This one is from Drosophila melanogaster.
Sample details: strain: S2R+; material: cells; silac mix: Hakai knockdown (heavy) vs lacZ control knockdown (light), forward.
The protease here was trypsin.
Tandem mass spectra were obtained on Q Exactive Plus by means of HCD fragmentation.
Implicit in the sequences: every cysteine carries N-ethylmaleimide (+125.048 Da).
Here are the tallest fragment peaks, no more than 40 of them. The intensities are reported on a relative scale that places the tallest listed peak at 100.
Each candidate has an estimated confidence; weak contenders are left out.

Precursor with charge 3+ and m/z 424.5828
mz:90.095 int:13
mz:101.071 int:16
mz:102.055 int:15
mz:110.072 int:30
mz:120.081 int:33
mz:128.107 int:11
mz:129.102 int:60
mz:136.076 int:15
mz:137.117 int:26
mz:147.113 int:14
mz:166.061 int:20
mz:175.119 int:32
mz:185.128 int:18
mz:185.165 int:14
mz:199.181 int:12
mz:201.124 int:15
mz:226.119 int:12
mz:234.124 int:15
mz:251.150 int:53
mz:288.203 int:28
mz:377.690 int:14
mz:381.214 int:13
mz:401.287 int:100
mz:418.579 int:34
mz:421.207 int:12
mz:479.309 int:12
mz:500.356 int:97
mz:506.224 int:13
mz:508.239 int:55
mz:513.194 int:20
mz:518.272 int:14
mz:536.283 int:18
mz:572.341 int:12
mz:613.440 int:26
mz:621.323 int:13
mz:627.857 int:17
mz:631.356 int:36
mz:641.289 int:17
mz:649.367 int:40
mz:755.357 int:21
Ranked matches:
1. QGETDKIVLIR: 0.99
Calculated monoisotopic mass: 1270.7245 Da
Matched intensity: 43%
Bonds covered: 7 of 10
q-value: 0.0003
Order taken from the database: G2-E3, T4-K6
Assigned peaks:
mz:90.095 int:13 unassigned
mz:101.071 int:16 a1
mz:102.055 int:15 E immonium
mz:110.072 int:30 unassigned
mz:120.081 int:33 unassigned
mz:128.107 int:11 unassigned
mz:129.102 int:60 unassigned
mz:136.076 int:15 unassigned
mz:137.117 int:26 unassigned
mz:147.113 int:14 unassigned
mz:166.061 int:20 unassigned
mz:175.119 int:32 y1
mz:185.128 int:18 unassigned
mz:185.165 int:14 unassigned
mz:199.181 int:12 unassigned
mz:201.124 int:15 unassigned
mz:226.119 int:12 unassigned
mz:234.124 int:15 unassigned
mz:251.150 int:53 unassigned
mz:288.203 int:28 y2
mz:377.690 int:14 b7-18^2
mz:381.214 int:13 unassigned
mz:401.287 int:100 y3
mz:418.579 int:34 p-18^3
mz:421.207 int:12 unassigned
mz:479.309 int:12 y8^2
mz:500.356 int:97 y4
mz:506.224 int:13 unassigned
mz:508.239 int:55 unassigned
mz:513.194 int:20 b5-18
mz:518.272 int:14 unassigned
mz:536.283 int:18 unassigned
mz:572.341 int:12 y10^2
mz:613.440 int:26 y5
mz:621.323 int:13 unassigned
mz:627.857 int:17 unassigned
mz:631.356 int:36 unassigned
mz:641.289 int:17 b6-18
mz:649.367 int:40 unassigned
mz:755.357 int:21 b7-17